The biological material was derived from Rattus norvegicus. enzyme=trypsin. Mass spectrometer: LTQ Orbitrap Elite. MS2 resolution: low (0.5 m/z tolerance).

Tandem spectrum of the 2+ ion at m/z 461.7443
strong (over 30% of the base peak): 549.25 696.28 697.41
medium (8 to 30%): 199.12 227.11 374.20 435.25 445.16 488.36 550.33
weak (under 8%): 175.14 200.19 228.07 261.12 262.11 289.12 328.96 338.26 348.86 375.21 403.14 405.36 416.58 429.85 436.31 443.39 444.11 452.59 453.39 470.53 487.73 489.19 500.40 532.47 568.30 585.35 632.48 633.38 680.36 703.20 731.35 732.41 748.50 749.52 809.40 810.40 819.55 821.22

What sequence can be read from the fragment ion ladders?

With a charge of 2+, the precursor at m/z 461.7443 amounts to 921.474 Da as a neutral molecule.

y ladder from the C-terminus, baseline water + proton = 19.018:
y1 175.14: +156.12 = R
y2 338.26: +163.12 = Y
y3 435.25: +96.99 = P
y4 549.25: +114.00 = N
y5 696.28: +147.03 = tentatively F, or M(+15.99)
y6 809.40: +113.12 = L/I
End of the y ladder to MH+: 113.08 = L/I

b series, N-terminal end first, starting from the mass of a proton (1.007):
b2 227.11: +226.10 = possibly E + P, or L/I + L/I
b3 374.20: +147.09 = tentatively F, or M(+15.99)
b4 488.36: +114.16 = N
b5 585.35: +96.99 = P
b6 748.50: +163.15 = Y
From the last b ion up to MH+ less water: 155.97 = R

Reading, N- to C-terminus: LL<gap 147.09>NPYR (unresolved stretches are given as masses). Mass does not tell L from I, so L stands for either.

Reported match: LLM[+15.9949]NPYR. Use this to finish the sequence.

M[+15.9949] weighs 147.035, for the gap of 147.09.
The peptide's calculated mass is 921.474 Da.

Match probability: 99%
Fragment ions: y1 175.14, a2 199.12, b2 227.11, y2 338.26, y5 2+ 348.86, b3 374.20, b3 isotope 375.21, y6 2+ 405.36, y3 435.25, y3 isotope 436.31, b4 488.36, b4 isotope 489.19, y4 549.25, y4 isotope 550.33, b5 585.35, y5 696.28, y5 isotope 697.41, b6 748.50, y6 809.40, y6 isotope 810.40